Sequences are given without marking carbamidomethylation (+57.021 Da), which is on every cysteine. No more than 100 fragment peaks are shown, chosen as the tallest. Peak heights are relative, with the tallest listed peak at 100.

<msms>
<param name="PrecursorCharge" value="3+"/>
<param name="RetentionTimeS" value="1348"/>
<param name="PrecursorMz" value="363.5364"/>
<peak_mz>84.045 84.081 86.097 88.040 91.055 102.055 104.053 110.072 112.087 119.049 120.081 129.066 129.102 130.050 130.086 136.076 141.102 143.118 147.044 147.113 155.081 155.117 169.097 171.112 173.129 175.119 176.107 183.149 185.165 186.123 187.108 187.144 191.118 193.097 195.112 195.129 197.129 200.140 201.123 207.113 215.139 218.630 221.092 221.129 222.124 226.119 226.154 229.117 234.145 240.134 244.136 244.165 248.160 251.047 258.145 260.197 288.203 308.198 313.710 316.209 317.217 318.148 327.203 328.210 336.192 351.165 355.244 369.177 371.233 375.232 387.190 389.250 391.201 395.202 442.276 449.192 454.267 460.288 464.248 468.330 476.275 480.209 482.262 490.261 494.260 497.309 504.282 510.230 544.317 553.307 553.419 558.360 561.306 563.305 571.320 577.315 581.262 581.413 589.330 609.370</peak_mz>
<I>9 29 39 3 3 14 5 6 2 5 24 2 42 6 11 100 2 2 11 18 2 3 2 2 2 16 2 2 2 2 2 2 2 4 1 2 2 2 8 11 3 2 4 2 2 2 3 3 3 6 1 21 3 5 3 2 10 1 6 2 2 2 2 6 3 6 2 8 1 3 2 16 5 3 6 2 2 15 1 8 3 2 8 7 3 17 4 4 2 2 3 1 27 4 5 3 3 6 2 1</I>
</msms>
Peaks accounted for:
84.045 → immonium E-H2O
84.081 → immonium K-NH3
86.097 → immonium L/I
102.055 → a1
112.087 → immonium R-NH3
175.119 → y1
186.123 → y3-H2O 2+
195.129 → y3 2+
240.134 → b2-H2O
258.145 → b2
288.203 → y2
369.177 → b3-H2O
387.190 → b3
389.250 → y3
442.276 → y4-H2O
460.288 → y4
482.262 → b4-H2O
571.320 → y5-H2O
589.330 → y5
Top candidate: EKELEATIR
Confidence in the match: very high, 99%
Close rivals: none in contention
Chemical formula: C46H81N13O17
Calculated mass: 1087.5873 Da
Mass error: +0.0 ppm
Intensity explained: 28%
Bonds covered: 7 of 8
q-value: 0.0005
Protein: Band 7 domain-containing protein (100122585, A0A7M7IVR6)
Residues: 354-362
Species: Nasonia vitripennis
Neutral mass: 1087.587 Da

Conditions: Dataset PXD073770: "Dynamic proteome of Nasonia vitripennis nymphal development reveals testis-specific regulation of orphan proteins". The sample derives from Nasonia vitripennis. The protease used was trypsin. Tandem mass spectra were obtained on Q Exactive HF.